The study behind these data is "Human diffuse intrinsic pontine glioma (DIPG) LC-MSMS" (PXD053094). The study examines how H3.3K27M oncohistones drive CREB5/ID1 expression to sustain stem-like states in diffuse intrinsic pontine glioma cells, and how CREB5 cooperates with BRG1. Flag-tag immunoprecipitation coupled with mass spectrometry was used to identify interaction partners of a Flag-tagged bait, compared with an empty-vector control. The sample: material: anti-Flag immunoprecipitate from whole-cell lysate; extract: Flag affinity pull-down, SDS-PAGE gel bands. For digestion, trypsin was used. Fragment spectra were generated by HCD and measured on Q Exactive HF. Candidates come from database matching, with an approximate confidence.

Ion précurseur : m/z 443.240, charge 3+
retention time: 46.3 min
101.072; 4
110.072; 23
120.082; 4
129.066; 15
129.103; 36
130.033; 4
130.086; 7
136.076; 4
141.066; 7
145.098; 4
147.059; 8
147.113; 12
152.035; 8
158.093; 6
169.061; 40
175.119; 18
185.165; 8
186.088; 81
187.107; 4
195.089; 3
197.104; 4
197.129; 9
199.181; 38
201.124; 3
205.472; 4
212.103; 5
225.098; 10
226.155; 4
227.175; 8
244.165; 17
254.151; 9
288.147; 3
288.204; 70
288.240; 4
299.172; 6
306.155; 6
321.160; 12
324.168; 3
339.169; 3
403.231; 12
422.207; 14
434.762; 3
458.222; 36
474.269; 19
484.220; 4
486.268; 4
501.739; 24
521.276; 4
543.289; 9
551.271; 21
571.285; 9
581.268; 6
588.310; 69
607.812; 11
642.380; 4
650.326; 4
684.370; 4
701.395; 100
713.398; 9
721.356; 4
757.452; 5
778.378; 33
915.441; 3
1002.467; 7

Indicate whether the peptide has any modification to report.
Yes. To be listed: propionamide on C11.

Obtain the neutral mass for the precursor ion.
1326.698 Da, calculated as (m/z − 1.00728) × 3.

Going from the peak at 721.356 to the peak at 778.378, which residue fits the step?
With a residue mass of 57.021, glycine (G) matches the gap of 57.022.

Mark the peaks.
{"immonium H": 110.07, "y1-H2O+": 129.10, "y1-NH3+": 130.09, "y1+": 147.11, "a2+": 199.18, "b2+": 227.18, "VSH-H2O internal": 306.16, "y2+": 321.16, "VSH internal": 324.17, "y3+": 422.21, "y8++": 458.22, "y9++": 501.74, "y4+": 521.28, "y10++": 551.27, "y11++": 607.81, "y6+": 721.36, "y7+": 778.38, "y8+": 915.44, "y9+": 1002.47}

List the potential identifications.
1. LLVSHGAEVTC[+71.0371]K: very likely

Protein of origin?
Serine/threonine-protein phosphatase 6 regulatory ankyrin repeat subunit A (ANKRD28, O15084), residues 191 to 202.

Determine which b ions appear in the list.
b2.

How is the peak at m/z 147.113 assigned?
Ion: y1+. m/z: 147.113. Corresponds to the last residue (K), charge 1+.

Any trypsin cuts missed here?
None present.